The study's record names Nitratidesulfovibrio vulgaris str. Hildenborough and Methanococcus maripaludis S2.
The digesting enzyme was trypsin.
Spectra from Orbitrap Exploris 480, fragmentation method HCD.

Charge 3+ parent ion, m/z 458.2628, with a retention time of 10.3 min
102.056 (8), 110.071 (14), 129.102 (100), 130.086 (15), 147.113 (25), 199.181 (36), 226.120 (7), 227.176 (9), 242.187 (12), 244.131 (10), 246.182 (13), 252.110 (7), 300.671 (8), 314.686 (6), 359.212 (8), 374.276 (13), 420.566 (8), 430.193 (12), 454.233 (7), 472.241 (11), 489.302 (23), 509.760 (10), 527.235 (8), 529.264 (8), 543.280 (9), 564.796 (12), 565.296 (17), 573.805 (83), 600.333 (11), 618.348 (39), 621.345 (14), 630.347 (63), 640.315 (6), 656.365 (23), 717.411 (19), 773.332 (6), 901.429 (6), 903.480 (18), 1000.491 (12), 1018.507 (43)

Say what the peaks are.
immonium E: 102.056
y1-H2O: 129.102
y1-NH3: 130.086
y1: 147.113
a2: 199.181
b2: 227.176
int. LK: 242.187
int. KD: 244.131
y2: 246.182
y5-H2O++: 300.671
y6++: 359.212
y3: 374.276
y11+++: 420.566
int. KDGE: 430.193
int. VEDK: 472.241
y4: 489.302
y9++: 509.760
y10-H2O++: 564.796
y10-NH3++: 565.296
y10++: 573.805
y5-H2O: 600.333
y5: 618.348
y11-H2O++: 621.345
y11++: 630.347
b6: 656.365
y6: 717.411
y8: 903.480
y9-H2O: 1000.491
y9: 1018.507

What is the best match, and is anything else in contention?
ILKDGEVEDKVK
Chance of being right: 99%